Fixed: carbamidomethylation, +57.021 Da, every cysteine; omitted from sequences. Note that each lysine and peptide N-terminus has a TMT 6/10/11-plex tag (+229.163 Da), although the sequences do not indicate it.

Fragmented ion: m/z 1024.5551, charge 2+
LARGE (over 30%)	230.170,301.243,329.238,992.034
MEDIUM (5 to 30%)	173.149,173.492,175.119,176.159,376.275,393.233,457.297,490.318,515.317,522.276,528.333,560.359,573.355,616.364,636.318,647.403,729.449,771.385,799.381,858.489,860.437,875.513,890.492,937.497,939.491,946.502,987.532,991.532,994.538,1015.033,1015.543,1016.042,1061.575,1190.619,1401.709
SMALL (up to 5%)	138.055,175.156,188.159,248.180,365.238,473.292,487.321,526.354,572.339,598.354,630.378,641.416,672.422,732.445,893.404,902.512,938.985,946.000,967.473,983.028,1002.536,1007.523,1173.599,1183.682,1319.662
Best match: VWTIEEGELDKDR [0.99]
Modified residues: only the fixed ones; Calculated mass: 2047.0992 Da; Precursor mass error: -1.7 ppm; Bond coverage: 9 of 12
Fragment matches: 175.12 (y1) | 647.40 (y3) | 875.51 (y5) | 1061.58 (y7) | 1190.62 (y8) | 1319.66 (y9) | 860.44 (y12++) | 329.24 (b1) | 515.32 (b2) | 616.36 (b3) | 729.45 (b4) | 858.49 (b5) | 987.53 (b6) | 1173.60 (b8) | 1401.71 (b10) | 937.50 (b12++) | 630.38 (y3-NH3) | 598.35 (b3-H2O) | 301.24 (a1) | 487.32 (a2) | 1015.54 (precursor-H2O++) | 1016.04 (precursor-NH3++) | 473.29 (int DK) | 230.17 (tag ion)

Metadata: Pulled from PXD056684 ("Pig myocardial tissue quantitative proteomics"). Organism(s): Sus scrofa domesticus. Sample details: strain: Large White; material: myocardial tissue. The protease used was trypsin. Fragmentation: HCD; instrument: Orbitrap Fusion.